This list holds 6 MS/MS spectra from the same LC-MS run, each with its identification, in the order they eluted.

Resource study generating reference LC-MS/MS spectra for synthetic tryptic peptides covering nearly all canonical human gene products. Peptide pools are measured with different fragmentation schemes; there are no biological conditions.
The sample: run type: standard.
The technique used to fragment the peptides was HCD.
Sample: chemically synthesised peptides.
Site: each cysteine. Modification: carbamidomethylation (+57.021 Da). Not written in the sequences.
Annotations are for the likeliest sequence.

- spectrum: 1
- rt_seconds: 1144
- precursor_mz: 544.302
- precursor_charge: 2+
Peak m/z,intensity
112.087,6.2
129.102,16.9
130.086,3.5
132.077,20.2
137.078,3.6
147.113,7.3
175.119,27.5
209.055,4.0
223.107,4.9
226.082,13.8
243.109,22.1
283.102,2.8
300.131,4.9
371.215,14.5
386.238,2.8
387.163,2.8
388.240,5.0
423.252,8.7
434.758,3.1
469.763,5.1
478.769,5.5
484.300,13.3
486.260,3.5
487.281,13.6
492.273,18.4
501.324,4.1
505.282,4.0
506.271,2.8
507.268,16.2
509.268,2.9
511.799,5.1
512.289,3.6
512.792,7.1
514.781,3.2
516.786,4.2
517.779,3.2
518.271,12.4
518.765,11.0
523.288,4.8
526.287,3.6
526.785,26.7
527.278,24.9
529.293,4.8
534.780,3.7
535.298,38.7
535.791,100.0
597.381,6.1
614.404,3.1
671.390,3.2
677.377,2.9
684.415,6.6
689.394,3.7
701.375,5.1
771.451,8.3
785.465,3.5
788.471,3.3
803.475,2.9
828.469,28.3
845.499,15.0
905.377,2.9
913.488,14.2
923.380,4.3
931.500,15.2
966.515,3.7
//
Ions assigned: 112.087 [imm R-NH3], 175.119 [y1], 226.082 [b2-NH3], 243.109 [b2], 283.102 [b3-NH3], 300.131 [b3], 371.215 [y3-NH3], 387.163 [b4], 388.240 [y3], 423.252 [y8^2], 478.769 [y9-NH3^2], 484.300 [y4-NH3], 487.281 [y9^2], 501.324 [y4], 535.298 [precursor-H2O^2], 535.791 [precursor-NH3^2], 597.381 [y5-NH3], 614.404 [y5], 684.415 [y6-NH3], 771.451 [y7-NH3], 788.471 [y7], 828.469 [y8-NH3], 845.499 [y8], 913.488 [b9]
Likeliest peptide: NQGSSLLGRR
Certainty: 99%
Matched intensity: 56%; Residues the ladder does not order: G8-R9

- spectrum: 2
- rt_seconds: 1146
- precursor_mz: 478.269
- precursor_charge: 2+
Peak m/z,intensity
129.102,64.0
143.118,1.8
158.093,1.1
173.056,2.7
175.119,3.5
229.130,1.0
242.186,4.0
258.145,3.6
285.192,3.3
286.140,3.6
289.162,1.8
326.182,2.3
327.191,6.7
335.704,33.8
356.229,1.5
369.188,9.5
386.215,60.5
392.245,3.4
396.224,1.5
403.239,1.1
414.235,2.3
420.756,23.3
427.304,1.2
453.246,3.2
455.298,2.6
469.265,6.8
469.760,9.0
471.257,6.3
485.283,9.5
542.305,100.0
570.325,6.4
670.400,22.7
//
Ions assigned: 158.093 [y1-NH3], 173.056 [b2], 175.119 [y1], 242.186 [int. LK], 258.145 [a3], 285.192 [int. KGV], 286.140 [b3], 289.162 [y3], 327.191 [y7-NH3^2], 335.704 [y7^2], 356.229 [int. GLKG], 369.188 [y4-NH3], 386.215 [y4], 392.245 [y8^2], 396.224 [b4-H2O], 414.235 [b4], 420.756 [y9^2], 453.246 [b5-H2O], 469.265 [precursor-H2O^2], 469.760 [precursor-NH3^2], 471.257 [b5], 485.283 [y5], 542.305 [y6], 570.325 [b6], 670.400 [y7]
Likeliest peptide: DGLKGVPGGR
Certainty: 99%
Matched intensity: 82%; Residues the ladder does not order: none

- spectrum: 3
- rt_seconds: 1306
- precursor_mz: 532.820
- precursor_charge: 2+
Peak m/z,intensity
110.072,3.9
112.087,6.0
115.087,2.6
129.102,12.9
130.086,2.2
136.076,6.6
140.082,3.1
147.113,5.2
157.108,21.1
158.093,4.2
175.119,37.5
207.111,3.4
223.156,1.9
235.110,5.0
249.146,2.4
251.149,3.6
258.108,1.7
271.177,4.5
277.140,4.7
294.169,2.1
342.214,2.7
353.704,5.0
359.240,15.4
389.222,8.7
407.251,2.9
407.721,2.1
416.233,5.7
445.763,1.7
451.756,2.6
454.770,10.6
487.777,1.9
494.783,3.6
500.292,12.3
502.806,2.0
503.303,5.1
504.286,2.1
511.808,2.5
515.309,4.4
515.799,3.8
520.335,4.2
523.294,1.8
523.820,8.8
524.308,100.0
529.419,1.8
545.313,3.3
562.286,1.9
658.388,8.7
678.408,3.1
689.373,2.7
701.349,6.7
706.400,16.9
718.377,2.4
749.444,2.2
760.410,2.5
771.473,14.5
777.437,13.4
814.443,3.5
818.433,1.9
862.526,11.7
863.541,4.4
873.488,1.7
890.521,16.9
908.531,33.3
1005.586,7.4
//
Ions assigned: 110.072 [imm H], 112.087 [imm R-NH3], 157.108 [y1-H2O], 158.093 [y1-NH3], 175.119 [y1], 223.156 [int. HL-CO], 251.149 [int. HL], 258.108 [int. GEA], 271.177 [y2-NH3], 277.140 [b2-NH3], 294.169 [b2], 342.214 [y3-NH3], 353.704 [b6^2], 359.240 [y3], 389.222 [b7^2], 407.251 [b3], 445.763 [b8^2], 454.770 [y8^2], 520.335 [b4], 523.820 [precursor-H2O^2], 524.308 [precursor-NH3^2], 658.388 [y6], 678.408 [a6], 689.373 [b6-NH3], 706.400 [b6], 749.444 [a7], 760.410 [b7-NH3], 771.473 [y7], 777.437 [b7], 862.526 [a8], 873.488 [b8-NH3], 890.521 [b8], 908.531 [y8]
Likeliest peptide: RHLLGEALR
Certainty: 99%
Matched intensity: 75%; Residues the ladder does not order: G5-E6

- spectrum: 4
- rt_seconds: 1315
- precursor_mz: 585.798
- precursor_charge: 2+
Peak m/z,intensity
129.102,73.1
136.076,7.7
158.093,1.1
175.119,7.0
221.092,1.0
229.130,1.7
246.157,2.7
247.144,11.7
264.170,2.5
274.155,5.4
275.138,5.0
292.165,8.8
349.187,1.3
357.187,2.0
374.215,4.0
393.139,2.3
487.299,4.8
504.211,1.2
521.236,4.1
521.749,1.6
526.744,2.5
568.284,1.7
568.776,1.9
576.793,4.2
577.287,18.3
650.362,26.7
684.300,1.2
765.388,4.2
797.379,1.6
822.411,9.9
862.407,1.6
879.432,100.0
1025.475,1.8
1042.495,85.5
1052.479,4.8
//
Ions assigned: 136.076 [imm Y], 158.093 [y1-NH3], 175.119 [y1], 221.092 [int. YG], 229.130 [y2-NH3], 246.157 [y2], 264.170 [a2], 274.155 [b2-H2O], 275.138 [b2-NH3], 292.165 [b2], 349.187 [b3], 357.187 [y3-NH3], 374.215 [y3], 393.139 [int. YGGD], 487.299 [y4], 504.211 [b5-NH3], 521.236 [b5], 521.749 [y9^2], 576.793 [precursor-H2O^2], 577.287 [precursor-NH3^2], 650.362 [y5], 684.300 [b6], 765.388 [y6], 797.379 [b7], 822.411 [y7], 862.407 [y8-NH3], 879.432 [y8], 1025.475 [y9-NH3], 1042.495 [y9]
Likeliest peptide: KYGGDYLQAR
Certainty: 99%
Matched intensity: 77%; Residues the ladder does not order: none

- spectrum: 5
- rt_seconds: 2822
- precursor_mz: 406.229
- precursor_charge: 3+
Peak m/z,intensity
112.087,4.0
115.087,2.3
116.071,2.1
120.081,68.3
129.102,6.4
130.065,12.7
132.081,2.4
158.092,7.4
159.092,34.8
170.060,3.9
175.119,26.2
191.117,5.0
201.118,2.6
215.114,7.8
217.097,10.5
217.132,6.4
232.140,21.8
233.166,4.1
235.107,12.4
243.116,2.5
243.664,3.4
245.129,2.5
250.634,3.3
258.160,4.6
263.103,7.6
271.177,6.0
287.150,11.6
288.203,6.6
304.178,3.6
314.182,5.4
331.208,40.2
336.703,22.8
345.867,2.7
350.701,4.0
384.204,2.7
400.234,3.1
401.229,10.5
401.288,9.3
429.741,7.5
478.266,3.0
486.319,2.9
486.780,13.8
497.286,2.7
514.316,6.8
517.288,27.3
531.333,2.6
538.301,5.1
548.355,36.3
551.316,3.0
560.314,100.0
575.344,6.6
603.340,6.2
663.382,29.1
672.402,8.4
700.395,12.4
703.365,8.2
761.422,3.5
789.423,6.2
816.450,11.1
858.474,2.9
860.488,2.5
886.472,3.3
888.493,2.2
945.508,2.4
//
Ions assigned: 112.087 [imm R-NH3], 120.081 [imm F], 158.092 [y1-NH3], 159.092 [imm W], 175.119 [y1], 201.118 [b3^2], 215.114 [y2-NH3], 217.132 [a2], 232.140 [y2], 245.129 [b2], 250.634 [y4-NH3^2], 304.178 [int. FR], 314.182 [y3-NH3], 331.208 [y3], 350.701 [b5^2], 384.204 [b3-NH3], 401.229 [b3], 478.266 [y7-NH3^2], 486.319 [a4], 486.780 [y7^2], 497.286 [b4-NH3], 514.316 [b4], 517.288 [y4], 560.314 [y8^2], 603.340 [int. FRLW], 672.402 [a5], 700.395 [b5], 703.365 [y5], 816.450 [y6], 858.474 [a6], 886.472 [b6]
Likeliest peptide: PFRLWWVGR
Certainty: 99%
Matched intensity: 65%; Residues the ladder does not order: none

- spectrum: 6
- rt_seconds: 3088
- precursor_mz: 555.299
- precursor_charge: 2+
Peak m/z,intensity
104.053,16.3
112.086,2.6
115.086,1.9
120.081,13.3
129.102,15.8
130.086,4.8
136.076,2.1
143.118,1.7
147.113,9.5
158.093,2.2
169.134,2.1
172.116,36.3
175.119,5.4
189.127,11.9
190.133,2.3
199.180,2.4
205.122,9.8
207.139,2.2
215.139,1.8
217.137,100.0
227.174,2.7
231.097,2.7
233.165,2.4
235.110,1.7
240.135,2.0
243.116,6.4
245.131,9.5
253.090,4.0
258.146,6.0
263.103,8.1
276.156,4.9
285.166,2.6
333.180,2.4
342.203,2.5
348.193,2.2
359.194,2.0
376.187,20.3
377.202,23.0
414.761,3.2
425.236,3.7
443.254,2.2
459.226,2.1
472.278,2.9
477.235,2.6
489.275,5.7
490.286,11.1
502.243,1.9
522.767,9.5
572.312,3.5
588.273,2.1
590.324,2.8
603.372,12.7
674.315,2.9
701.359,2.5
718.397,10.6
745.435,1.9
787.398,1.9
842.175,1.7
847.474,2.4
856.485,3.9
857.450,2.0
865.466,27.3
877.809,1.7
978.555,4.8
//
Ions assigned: 104.053 [imm M], 120.081 [imm F], 129.102 [y1-H2O], 130.086 [y1-NH3], 147.113 [y1], 199.180 [int. LL-CO], 215.139 [int. LT], 217.137 [a2], 227.174 [int. LL], 231.097 [int. TE], 235.110 [int. FD-CO], 245.131 [b2], 258.146 [y2-H2O], 263.103 [int. FD], 276.156 [y2], 342.203 [int. DLL], 359.194 [y3-H2O], 376.187 [int. IFD], 377.202 [y3], 472.278 [y4-H2O], 490.286 [y4], 603.372 [y5], 718.397 [y6], 865.466 [y7], 978.555 [y8]
Likeliest peptide: MIFDLLTEK
Certainty: 99%
Matched intensity: 66%; Residues the ladder does not order: none